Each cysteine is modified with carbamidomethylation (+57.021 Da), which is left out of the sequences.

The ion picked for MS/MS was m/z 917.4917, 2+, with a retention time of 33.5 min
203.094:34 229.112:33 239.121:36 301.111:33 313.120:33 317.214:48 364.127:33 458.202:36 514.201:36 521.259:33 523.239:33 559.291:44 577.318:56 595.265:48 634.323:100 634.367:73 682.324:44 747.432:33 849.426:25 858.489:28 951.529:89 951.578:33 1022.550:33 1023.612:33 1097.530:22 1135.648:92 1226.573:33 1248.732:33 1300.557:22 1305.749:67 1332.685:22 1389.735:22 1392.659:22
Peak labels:
m/z 317.214: y3 +GLK
m/z 634.367: y6 +GPY
m/z 747.432: y7 +I
m/z 951.529: y9 +GF
m/z 1022.550: y10 +A
m/z 1135.648: y11 +I
m/z 1248.732: y12 +L
m/z 1305.749: y13 +G
m/z 301.111: internal DNA
Peptide candidates:
1. DLDNAGLIAGFIGPYGLK - probable
Monoisotopic mass: 1832.9672 Da | Precursor mass error: +0.9 ppm | Bond coverage: 8 of 17 | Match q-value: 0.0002 | From protein: Proline--tRNA ligase (proS, A0AB37UZR5) | Protein positions: 330-347 | Taxon: Helicobacter pylori | Observed mass: 1832.969 Da

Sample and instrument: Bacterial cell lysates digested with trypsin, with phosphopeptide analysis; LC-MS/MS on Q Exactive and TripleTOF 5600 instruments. Experimental condition: organism: Helicobacter pylori. The protease here was trypsin.